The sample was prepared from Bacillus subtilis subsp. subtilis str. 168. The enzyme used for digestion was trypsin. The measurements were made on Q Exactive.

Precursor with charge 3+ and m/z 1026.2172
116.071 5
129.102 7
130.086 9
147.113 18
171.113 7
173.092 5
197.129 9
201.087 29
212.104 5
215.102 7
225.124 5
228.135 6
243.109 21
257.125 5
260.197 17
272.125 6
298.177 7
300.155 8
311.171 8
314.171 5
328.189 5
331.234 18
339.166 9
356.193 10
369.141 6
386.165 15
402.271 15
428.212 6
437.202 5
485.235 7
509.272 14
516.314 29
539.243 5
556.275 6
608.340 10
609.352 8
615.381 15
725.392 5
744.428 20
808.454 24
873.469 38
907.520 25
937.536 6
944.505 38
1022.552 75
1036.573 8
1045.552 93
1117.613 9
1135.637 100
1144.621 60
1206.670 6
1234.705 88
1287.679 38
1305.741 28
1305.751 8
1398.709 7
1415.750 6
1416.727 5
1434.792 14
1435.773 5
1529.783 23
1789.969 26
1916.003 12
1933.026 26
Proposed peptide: VPTPNVSLVDLVAELNQE(me)VTAEEVNAALK - 90%
Precursor mass error: -1.4 ppm
Matched intensity: 91%
Backbone bonds with an ion: 25 of 28
Organism: Bacillus subtilis
Observed mass: 3075.630 Da
Residues whose order the peaks leave open: V1-P2, P4-N5, S7-L8
Assignments: 129.102: y1-H2O, 130.086: y1-NH3, 147.113: y1, 171.113: internal VA, 173.092: internal TA, 197.129: b2, 201.087: internal AE, 212.104: internal PN, 215.102: internal VD, 228.135: internal LN, 243.109: internal NQ, 257.125: internal NAA, 260.197: y2, 272.125: internal QE(me), 298.177: b3, 300.155: internal VAE, 311.171: internal PNV, 314.171: internal AEL, 328.189: internal LVD, 331.234: y3, 356.193: internal LNQ, 386.165: internal NQE(me), 402.271: y4, 428.212: internal AELN, 485.235: internal ELNQ, 509.272: b5, 516.314: y5, 608.340: b6, 615.381: y6, 744.428: y7, 808.454: b8, 873.469: y8, 907.520: b9, 944.505: y9, 1022.552: b10, 1045.552: y10, 1135.637: b11, 1144.621: y11, 1234.705: b12, 1287.679: y12, 1305.741: b13, 1398.709: y13-NH3, 1415.750: y13, 1434.792: b14, 1529.783: y14, 1789.969: b17, 1916.003: b18-NH3, 1933.026: b18